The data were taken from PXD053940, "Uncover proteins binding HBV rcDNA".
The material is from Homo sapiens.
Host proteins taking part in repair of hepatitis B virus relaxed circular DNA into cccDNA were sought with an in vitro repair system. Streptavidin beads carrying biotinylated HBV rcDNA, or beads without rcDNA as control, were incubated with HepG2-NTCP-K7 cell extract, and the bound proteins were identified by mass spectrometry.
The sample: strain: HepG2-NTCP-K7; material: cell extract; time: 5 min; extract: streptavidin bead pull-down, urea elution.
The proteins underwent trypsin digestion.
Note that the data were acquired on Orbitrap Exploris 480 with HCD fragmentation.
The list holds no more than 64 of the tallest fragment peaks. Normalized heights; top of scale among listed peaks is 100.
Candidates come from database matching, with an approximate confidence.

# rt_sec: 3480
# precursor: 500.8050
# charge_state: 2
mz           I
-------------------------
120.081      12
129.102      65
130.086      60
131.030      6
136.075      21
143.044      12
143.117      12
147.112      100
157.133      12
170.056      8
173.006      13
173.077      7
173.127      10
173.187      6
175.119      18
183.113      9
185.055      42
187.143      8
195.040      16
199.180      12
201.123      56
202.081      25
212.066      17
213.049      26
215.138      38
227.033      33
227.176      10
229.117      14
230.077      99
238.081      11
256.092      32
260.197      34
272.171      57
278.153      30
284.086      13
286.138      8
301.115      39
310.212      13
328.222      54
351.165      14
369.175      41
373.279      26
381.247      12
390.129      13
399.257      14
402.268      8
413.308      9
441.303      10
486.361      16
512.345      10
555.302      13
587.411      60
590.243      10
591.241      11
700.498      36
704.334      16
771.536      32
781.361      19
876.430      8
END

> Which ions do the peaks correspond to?
147.112 = y1 +K | 260.197 = y2 +I | 373.279 = y3 +L | 486.361 = y4 +L | 587.411 = y5 +T | 700.498 = y6 +L | 771.536 = y7 +A | 230.077 = b2 +DN | 301.115 = b3 +A | 129.102 = y1-H2O | 130.086 = y1-NH3 | 212.066 = b2-H2O | 213.049 = b2-NH3 | 284.086 = b3-NH3 | 202.081 = a2 | 187.143 = internal LT-CO | 199.180 = internal LL-CO | 215.138 = internal LT | 227.176 = internal LL | 310.212 = internal LTL-H2O | 328.222 = internal LTL | 399.257 = internal ALTL | 441.303 = internal LTLL

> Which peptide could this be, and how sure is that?
DNALTLLIK - 0.99

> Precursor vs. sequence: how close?
Expected m/z 500.8055; deviation -1.0 ppm.

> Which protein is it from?
Protein unc-45 homolog A (UNC45A, Q9H3U1), residues 313 to 321.

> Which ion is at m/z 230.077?
The signal at m/z 230.077 is annotated b2: the first 2 residues (DN), charge 1+.